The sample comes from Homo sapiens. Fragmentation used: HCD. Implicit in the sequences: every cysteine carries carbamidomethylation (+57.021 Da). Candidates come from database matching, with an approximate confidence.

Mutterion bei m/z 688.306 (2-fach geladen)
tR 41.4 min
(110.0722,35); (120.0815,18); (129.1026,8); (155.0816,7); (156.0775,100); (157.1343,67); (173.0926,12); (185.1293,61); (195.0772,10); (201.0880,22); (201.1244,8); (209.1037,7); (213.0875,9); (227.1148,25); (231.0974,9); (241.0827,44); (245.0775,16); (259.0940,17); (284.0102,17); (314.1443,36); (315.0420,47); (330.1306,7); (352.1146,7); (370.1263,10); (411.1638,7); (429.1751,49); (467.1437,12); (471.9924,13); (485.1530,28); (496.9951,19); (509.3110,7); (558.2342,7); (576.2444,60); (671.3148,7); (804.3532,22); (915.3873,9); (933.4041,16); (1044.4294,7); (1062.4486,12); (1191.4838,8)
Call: LAEEEDLFDSAH (very high, 99%)
Elemental formula: C59H86N14O24
Calculated monoisotopic mass: 1374.5939 Da
Share of listed intensity explained: 76%
Bonds covered: 8 of 11
Neutral mass: 1374.597 Da
Residues the ladder does not order: L1-A2, D6-L7
Explained peaks:
- y_1, 156.0775
- a_2, 157.1343
- b_2, 185.1293
- y_5, 576.2444
- y_4, 429.1751
- internal EE-H2O, 241.0827
- y_3, 314.1443
- imm H, 110.0722
- y_2, 227.1148
- y_7, 804.3532
- internal AE, 201.0880
- imm F, 120.0815
- internal EE, 259.0940
- y_8, 933.4041
- internal ED, 245.0775
- internal AE-CO, 173.0926
- y_8-H2O, 915.3873
- internal EE-CO, 231.0974
- y_10, 1191.4838
- y_6-H2O, 671.3148
- y_2-H2O, 209.1037
- y_4-H2O, 411.1638
- y_9-H2O, 1044.4294
- internal AEE, 330.1306
- y_5-H2O, 558.2342